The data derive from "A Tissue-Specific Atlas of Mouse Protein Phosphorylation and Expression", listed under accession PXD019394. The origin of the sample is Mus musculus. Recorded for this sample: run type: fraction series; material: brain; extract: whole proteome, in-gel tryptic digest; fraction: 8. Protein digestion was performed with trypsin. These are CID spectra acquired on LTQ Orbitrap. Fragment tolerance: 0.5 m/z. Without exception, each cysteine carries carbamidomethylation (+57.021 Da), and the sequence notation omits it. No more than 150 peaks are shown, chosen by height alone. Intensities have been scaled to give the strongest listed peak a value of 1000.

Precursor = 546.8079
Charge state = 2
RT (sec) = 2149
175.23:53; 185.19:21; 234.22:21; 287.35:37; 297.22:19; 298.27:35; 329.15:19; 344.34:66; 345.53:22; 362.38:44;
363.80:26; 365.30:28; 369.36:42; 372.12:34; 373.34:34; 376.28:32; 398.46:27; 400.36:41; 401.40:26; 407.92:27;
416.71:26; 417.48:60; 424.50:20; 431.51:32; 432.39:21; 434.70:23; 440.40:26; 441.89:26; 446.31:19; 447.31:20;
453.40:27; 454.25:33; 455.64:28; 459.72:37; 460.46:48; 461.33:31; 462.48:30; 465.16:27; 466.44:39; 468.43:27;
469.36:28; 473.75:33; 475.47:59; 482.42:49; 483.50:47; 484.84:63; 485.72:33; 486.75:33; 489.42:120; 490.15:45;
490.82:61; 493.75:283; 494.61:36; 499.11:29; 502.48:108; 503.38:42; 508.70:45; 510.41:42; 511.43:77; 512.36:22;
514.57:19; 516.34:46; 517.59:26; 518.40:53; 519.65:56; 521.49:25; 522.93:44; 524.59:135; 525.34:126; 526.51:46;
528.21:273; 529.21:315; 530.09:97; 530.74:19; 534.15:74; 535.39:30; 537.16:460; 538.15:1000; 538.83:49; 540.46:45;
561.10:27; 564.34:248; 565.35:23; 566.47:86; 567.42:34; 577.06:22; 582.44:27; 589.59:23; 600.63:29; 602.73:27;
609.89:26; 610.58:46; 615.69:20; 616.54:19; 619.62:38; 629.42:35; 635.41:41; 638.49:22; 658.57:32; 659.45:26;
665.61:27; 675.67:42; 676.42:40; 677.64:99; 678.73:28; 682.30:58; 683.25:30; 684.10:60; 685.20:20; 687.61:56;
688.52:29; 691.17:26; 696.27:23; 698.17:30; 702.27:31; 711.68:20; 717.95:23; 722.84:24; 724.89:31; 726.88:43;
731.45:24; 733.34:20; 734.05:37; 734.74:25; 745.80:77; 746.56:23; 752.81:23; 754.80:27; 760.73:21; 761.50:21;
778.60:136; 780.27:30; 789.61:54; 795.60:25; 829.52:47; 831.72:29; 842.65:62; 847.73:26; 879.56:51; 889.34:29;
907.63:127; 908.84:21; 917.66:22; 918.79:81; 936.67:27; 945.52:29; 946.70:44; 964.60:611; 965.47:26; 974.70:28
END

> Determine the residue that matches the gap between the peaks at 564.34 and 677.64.
Taking the difference yields 113.30, in agreement with leucine or isoleucine (L/I), residue mass 113.08.

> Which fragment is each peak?
175.23 y1+ +R
564.34 y4+ +FIE
677.64 y5+ +I
778.60 y6+ +T
907.63 y7+ +E
964.60 y8+ +G
529.21 b5+
676.42 b6+ +F
789.61 b7+ +I
918.79 b8+ +E
297.22 b3-H2O+
298.27 b3-NH3+
538.15 p-H2O++
530.09 b5+ isotope
565.35 y4+ isotope
678.73 y5+ isotope
965.47 y8+ isotope

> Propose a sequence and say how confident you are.
KGETIFIER
Estimated confidence: almost certain

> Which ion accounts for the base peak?
The peak at m/z 538.15 is assigned to p-H2O++, which represents the whole peptide after loss of water.